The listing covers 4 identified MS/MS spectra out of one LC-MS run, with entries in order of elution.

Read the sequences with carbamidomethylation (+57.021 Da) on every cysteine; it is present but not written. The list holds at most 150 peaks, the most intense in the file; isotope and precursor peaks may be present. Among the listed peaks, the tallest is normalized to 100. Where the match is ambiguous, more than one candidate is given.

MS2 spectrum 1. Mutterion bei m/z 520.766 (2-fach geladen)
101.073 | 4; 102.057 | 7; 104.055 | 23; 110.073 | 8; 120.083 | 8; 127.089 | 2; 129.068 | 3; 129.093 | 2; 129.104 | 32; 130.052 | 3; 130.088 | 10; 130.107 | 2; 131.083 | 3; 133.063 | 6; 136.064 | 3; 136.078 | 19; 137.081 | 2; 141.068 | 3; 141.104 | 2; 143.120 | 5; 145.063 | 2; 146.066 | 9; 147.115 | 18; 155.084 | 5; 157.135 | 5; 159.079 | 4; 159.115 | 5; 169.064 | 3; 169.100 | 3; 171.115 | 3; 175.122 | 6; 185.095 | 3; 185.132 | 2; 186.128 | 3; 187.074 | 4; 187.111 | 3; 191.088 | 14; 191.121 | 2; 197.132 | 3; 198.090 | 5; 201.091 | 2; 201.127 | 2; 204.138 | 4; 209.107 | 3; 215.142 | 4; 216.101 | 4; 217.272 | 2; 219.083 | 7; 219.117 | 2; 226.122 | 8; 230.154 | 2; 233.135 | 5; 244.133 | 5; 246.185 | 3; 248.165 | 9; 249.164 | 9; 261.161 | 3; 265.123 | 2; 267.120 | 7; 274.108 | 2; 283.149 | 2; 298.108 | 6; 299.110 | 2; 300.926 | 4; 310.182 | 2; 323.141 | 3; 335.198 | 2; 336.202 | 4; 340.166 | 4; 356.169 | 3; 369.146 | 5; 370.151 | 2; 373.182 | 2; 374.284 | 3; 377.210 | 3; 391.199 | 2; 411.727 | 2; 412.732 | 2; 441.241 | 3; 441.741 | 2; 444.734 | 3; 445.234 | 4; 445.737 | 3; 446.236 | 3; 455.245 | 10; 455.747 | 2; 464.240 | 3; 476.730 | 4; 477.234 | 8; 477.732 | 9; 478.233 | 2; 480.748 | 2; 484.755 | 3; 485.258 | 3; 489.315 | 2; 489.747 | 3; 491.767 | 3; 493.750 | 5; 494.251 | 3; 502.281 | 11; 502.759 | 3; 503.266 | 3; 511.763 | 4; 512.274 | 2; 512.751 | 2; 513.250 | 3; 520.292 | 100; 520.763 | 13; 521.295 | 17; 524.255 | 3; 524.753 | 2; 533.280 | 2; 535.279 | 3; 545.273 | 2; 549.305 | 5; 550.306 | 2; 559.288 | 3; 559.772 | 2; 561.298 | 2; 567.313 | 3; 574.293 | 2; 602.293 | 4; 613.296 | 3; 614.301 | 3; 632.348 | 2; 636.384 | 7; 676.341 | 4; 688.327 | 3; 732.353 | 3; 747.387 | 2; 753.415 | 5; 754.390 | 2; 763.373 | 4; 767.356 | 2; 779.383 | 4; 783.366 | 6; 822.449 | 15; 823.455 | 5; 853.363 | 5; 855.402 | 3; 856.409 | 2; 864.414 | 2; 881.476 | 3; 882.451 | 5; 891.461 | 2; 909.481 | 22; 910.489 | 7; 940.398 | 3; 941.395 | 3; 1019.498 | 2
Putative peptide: MSGEFDKVK
Probability: 95%
Mods: none
Molecular formula: C45H73N11O15S
Theoretical neutral mass: 1039.5008 Da
Backbone bonds with an ion: 7 of 8
Assignments: imm. E = 102.057, imm. M = 104.055, imm. F = 120.083, y1-H2O = 129.104, y1-NH3 = 130.088, y1-H2O isotope = 130.107, y1 = 147.115, a2 = 191.088, b2 = 219.083, y2 = 246.185, internal-SGE = 274.108, y5-NH3 2+ = 310.182, y3 = 374.284, y7 2+ = 411.727, y8 2+ = 455.245, y8 2+ isotope = 455.747, y4 = 489.315, p-H2O 2+ = 511.763, p 2+ = 520.763, y5 = 636.384, y7 = 822.449, y7 isotope = 823.455, y8 = 909.481, y8 isotope = 910.489

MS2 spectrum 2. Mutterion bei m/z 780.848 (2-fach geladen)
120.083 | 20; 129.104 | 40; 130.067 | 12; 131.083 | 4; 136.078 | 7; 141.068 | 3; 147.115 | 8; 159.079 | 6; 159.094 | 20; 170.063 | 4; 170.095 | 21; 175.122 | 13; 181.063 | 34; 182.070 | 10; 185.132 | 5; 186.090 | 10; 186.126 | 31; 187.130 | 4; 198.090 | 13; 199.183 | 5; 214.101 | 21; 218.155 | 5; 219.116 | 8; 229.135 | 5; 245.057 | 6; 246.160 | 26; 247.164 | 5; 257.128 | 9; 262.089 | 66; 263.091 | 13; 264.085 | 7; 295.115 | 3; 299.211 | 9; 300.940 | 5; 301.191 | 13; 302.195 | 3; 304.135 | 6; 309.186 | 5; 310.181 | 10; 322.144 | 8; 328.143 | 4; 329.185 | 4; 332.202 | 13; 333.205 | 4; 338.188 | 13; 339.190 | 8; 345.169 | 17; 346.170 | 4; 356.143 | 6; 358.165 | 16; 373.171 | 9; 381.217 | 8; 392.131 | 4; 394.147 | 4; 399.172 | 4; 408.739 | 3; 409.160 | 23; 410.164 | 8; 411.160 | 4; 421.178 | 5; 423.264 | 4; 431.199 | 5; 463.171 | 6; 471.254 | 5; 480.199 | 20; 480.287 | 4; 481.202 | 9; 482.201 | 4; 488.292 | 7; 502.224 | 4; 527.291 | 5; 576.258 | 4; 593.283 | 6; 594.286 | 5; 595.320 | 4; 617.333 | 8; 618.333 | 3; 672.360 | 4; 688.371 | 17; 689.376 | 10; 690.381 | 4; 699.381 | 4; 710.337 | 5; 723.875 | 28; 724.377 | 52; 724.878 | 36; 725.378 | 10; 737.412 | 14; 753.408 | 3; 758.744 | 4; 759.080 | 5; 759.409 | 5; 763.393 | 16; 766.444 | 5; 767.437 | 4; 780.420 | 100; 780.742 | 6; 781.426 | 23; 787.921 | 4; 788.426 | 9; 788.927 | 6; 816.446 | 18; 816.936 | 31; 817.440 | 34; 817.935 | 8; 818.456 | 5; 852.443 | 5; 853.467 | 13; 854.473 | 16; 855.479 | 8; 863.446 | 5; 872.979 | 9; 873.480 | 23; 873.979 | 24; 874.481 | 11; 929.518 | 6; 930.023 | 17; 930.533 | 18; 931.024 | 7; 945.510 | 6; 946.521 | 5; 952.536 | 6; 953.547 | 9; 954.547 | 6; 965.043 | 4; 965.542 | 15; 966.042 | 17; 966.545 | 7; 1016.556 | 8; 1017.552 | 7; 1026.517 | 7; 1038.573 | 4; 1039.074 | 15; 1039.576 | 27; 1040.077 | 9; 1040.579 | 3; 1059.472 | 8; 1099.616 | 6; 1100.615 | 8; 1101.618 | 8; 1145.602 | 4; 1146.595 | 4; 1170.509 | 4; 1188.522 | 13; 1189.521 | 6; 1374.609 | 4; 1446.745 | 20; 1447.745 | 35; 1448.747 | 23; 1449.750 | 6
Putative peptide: WWEEGYDDVYAK
Probability: 90%
Mods: none
Molecular formula: C74H93N15O23
Theoretical neutral mass: 1559.6569 Da
Backbone bonds with an ion: 9 of 11
Assignments: y1-H2O = 129.104, imm. Y = 136.078, y1 = 147.115, imm. W = 159.094, y2 = 218.155, a2 = 345.169, a2 isotope = 346.170, b2 = 373.171, y3 = 381.217, y4 = 480.287, b3 = 502.224, y5 = 595.320, y6 = 710.337, y9 = 1059.472, y10-H2O = 1170.509, y10 = 1188.522, y10 isotope = 1189.521, y11 = 1374.609

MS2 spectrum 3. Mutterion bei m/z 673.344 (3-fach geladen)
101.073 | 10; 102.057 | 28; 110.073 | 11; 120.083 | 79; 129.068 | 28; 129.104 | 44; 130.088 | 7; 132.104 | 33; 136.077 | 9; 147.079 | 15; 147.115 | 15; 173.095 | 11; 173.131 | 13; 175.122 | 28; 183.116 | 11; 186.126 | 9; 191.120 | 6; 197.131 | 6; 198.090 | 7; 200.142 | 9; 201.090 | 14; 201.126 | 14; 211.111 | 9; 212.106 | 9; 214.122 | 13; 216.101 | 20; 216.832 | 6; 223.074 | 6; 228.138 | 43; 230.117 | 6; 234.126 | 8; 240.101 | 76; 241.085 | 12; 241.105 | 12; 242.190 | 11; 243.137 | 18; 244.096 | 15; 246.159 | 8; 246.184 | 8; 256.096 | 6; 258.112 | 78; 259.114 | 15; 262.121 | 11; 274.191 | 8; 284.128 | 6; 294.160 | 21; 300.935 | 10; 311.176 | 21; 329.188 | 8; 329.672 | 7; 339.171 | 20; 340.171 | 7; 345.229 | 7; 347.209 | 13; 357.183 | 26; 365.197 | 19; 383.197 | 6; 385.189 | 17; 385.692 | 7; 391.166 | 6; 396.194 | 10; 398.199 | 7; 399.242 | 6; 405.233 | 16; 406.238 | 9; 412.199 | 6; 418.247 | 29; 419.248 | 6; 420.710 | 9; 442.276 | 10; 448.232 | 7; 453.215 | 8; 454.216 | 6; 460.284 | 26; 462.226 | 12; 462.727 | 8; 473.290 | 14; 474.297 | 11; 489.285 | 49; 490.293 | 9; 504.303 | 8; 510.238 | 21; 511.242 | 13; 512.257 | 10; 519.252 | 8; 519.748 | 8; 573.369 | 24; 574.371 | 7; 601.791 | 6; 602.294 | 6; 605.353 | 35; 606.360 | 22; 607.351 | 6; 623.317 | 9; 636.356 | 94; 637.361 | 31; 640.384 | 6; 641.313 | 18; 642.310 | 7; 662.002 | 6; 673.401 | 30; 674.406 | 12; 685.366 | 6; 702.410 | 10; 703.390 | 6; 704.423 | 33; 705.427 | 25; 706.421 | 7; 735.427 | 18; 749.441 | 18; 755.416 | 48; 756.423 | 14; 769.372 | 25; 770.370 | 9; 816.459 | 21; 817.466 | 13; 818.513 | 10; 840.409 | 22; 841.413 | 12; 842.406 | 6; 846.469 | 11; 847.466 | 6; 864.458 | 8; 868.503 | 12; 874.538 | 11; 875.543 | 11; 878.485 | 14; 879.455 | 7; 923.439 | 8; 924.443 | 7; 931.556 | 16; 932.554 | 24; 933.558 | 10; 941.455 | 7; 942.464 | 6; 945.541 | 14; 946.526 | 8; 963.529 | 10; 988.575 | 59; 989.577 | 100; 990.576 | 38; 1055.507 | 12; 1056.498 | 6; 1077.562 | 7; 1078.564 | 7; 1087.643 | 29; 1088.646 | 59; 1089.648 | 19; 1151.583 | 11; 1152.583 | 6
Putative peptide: VGHAFEQATNFNELKAEL
Probability: 90%
Mods: none
Molecular formula: C90H136N24O29
Theoretical neutral mass: 2016.9905 Da
Backbone bonds with an ion: 13 of 17
Assignments: imm. Q = 101.073, imm. E = 102.057, imm. H = 110.073, imm. F = 120.083, a2 = 129.104, y1 = 132.104, y2-H2O = 243.137, b3 = 294.160, internal-KAE-H2O = 311.176, internal-KAE = 329.188, b4 = 365.197, b7 2+ = 385.189, b7 2+ isotope = 385.692, internal-FNE = 391.166, b8-NH3 2+ = 412.199, b8 2+ = 420.710, y4-H2O = 442.276, y4 = 460.284, b9-H2O 2+ = 462.226, b9-H2O 2+ isotope = 462.727, b10-H2O 2+ = 519.252, b10-NH3 2+ = 519.748, y5 = 573.369, y5 isotope = 574.371, b11 2+ = 601.791, b11 2+ isotope = 602.294, b6 = 641.313, b6 isotope = 642.310, y6 = 702.410, b7 = 769.372, b7 isotope = 770.370, y7 = 816.459, y7 isotope = 817.466, b8 = 840.409, b8 isotope = 841.413, b16 2+ = 879.455, b9-H2O = 923.439, b9-H2O isotope = 924.443, b9 = 941.455, b9 isotope = 942.464, y8 = 963.529, b10 = 1055.507, y9 = 1077.562, y9 isotope = 1078.564
Probably mixed in: EQVGGGLVTVMVR (2+), giving y1 = 175.122, b2 = 258.112, y2 = 274.191, b3 = 357.183, y3 = 405.233, y4 = 504.303, y5 = 605.353, y6 = 704.423, y9 = 931.556, y10 = 988.575, y11 = 1087.643

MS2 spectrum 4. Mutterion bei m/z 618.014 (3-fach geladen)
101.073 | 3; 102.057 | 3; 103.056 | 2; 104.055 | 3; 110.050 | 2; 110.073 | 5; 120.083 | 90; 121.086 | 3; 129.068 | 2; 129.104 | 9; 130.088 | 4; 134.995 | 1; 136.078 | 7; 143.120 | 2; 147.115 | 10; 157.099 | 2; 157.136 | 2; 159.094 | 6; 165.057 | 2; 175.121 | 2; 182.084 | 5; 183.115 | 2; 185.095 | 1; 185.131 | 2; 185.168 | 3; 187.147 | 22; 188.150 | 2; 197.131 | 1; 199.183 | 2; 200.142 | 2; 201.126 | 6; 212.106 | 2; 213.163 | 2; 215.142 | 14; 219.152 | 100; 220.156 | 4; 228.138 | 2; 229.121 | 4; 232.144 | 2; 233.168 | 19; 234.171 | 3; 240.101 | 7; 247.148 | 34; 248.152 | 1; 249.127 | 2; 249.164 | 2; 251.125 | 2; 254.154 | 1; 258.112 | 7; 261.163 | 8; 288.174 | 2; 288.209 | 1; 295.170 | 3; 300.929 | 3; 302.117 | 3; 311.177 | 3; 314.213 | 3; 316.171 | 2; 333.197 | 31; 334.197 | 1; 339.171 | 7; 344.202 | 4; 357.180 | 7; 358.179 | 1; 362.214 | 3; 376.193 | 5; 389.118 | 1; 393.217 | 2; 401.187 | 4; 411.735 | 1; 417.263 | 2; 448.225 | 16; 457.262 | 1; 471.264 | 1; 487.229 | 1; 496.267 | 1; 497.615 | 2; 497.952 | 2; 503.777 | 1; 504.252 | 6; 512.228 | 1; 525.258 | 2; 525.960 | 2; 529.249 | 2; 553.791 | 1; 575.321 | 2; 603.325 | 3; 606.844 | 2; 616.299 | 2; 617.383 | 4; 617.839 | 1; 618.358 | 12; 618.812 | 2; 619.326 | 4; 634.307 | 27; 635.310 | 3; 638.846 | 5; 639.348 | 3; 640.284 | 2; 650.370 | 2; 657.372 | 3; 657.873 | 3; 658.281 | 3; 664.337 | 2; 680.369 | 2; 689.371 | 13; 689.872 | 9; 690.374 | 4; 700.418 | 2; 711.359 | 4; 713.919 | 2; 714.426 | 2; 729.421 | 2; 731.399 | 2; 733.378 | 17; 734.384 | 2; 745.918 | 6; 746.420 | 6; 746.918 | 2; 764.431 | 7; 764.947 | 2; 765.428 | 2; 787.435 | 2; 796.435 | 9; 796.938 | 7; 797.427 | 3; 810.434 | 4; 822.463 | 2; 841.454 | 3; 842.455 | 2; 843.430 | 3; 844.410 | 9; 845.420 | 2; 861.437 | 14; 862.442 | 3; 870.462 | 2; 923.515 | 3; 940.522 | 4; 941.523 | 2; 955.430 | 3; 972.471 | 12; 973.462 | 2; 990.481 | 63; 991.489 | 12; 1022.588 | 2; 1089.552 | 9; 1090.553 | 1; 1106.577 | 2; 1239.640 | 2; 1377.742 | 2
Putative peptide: LFTITGLDNIM[Oxidation]SINRK
Probability: 90%
Mods: oxidation on M11
Molecular formula: C81H138N22O25S
Theoretical neutral mass: 1850.9924 Da
Backbone bonds with an ion: 7 of 15
Assignments: imm. M = 104.055, imm. F = 120.083, imm. F isotope = 121.086, y1-H2O = 129.104, y1-NH3 = 130.088, y1 = 147.115, a2 = 233.168, a2 isotope = 234.171, b2 = 261.163, b3-H2O = 344.202, b3 = 362.214, y3 = 417.263, y13 3+ = 497.615, y13 3+ isotope = 497.952, y9 2+ = 553.791, y11-CH4SO 2+ = 606.844, y11 2+ = 638.846, y11 2+ isotope = 639.348, y12-CH4SO 2+ = 657.372, y12-CH4SO 2+ isotope = 657.873, y12-H2O 2+ = 680.369, y12 2+ = 689.371, y12 2+ isotope = 689.872, y12 2+ 2nd isotope = 690.374, y6-CH4SO = 700.418, y13-CH4SO 2+ = 713.919, y13-CH4SO 2+ isotope = 714.426, y13 2+ = 745.918, y13 2+ isotope = 746.420, y13 2+ 2nd isotope = 746.918, y14-H2O 2+ = 787.435, y14 2+ = 796.435, y14 2+ isotope = 796.938, y9-NH3 = 1089.552, y9-NH3 isotope = 1090.553, y9 = 1106.577, y12 = 1377.742
Probably mixed in: FVEQVWDWK (2+), giving b2 = 247.148, y2 = 333.197, b3 = 376.193, y3 = 448.225, b4 = 504.252, b5 = 603.325, y4 = 634.307, y5 = 733.378, y6 = 861.437, y7 = 990.481

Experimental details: Conditions of this sample: material: bacterial cells; medium: meat simulation medium; time: exponential growth phase. The protease here was trypsin. For these measurements the instrument was Q Exactive HF-X and fragmentation was done by HCD.